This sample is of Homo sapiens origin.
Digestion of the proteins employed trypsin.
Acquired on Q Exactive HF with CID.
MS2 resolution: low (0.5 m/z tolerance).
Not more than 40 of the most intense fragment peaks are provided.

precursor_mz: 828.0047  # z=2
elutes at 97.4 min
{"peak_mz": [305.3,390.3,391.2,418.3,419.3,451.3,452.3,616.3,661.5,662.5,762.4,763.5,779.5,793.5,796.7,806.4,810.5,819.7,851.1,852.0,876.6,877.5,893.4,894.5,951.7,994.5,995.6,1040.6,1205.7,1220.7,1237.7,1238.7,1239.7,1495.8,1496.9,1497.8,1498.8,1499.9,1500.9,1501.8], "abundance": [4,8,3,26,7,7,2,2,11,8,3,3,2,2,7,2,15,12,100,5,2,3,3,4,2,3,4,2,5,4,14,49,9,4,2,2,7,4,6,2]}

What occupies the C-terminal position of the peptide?
Lysine, i.e. K.

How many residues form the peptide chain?
9 residues in total.

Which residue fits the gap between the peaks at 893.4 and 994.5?
The residue matching the gap of 101.1 is threonine (T), residue mass 101.0.

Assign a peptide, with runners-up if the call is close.
[+304.2071]-IPTYNTPLK[+304.2071]
Estimated probability: 99%

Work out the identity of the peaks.
451.3 y1, 661.5 y3, 1237.7 y8, 418.3 b1, 616.3 b3, 779.5 b4, 893.4 b5, 994.5 b6, 1220.7 y8-NH3, 390.3 a1, 819.7 precursor-NH3^2, 419.3 b1 iso1, 452.3 y1 iso1

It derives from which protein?
Kinesin-like protein KIF23 (KIF23, Q02241), residues 733 to 741.